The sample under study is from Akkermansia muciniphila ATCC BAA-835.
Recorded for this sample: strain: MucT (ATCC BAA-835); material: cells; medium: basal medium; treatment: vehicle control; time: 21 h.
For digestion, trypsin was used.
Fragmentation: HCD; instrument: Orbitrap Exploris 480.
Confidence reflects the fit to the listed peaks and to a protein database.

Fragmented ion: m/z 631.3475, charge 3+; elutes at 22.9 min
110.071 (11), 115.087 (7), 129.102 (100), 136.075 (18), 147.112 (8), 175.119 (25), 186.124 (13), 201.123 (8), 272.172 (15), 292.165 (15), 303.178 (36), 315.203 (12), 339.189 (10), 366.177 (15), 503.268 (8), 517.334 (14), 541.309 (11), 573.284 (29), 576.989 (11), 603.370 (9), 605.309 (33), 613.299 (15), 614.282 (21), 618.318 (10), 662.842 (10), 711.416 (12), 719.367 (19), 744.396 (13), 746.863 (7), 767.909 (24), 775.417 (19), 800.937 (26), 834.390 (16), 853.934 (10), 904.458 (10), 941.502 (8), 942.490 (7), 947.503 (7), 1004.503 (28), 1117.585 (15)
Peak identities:
  175.119 y1+
  303.178 y2+
  618.318 y5+
  719.367 y6+
  834.390 y7+
  1004.503 y9+
  1117.585 y10+
  744.396 y13++
  800.937 y14++
  576.989 y15+++
  292.165 b2+
  136.075 immonium Y
Match: YKINQKLGLDTSLDQR
P(correct): 99%
Modified residues: none
Elemental formula: C82H138N24O27
Monoisotopic mass: 1891.0163 Da
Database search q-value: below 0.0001
Neutral mass: 1891.021 Da
Residues whose order the peaks leave open: N4-K6, G8-L9, S12-D14